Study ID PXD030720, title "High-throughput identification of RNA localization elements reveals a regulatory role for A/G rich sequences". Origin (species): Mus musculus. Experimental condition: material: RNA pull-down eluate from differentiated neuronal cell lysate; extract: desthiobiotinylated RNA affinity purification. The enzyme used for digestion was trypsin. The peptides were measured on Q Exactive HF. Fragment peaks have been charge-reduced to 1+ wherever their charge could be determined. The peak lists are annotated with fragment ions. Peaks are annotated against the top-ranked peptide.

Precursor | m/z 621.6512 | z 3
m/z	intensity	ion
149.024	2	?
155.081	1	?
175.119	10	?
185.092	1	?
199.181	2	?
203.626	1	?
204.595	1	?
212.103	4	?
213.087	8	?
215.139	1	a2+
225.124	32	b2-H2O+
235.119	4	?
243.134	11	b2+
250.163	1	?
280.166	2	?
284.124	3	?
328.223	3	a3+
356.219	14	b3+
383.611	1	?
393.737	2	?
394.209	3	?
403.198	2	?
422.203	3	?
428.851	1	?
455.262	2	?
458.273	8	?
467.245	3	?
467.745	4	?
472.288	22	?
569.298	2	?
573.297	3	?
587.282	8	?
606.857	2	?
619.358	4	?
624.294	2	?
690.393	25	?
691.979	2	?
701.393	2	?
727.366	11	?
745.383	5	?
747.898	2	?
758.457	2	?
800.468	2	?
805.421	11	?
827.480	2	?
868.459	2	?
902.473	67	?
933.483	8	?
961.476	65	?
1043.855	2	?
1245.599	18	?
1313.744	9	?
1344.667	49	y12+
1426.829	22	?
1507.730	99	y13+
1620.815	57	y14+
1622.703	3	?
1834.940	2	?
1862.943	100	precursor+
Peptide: LEIYQSSQEEPIALDK [0.55] / none of these [0.45]